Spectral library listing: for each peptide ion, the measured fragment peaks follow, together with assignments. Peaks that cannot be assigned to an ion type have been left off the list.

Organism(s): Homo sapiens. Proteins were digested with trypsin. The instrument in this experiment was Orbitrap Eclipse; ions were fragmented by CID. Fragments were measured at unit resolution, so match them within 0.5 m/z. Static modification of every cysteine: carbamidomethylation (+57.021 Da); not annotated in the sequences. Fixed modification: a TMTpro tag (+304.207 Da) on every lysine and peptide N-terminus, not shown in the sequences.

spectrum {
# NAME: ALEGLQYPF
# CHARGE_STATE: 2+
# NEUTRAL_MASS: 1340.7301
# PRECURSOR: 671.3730
    picco 263.16 int. 301 y2
    picco 426.20 int. 152 y3
    picco 427.18 int. 22 y3 13C
    picco 554.24 int. 35 y4
    picco 618.36 int. 19 b3
    picco 788.52 int. 56 b5
    picco 789.44 int. 11 b5 13C
    picco 916.56 int. 251 b6
    picco 917.51 int. 52 b6 13C
    picco 1079.62 int. 999 b7
    picco 1080.62 int. 202 b7 13C
}
Certainty: very high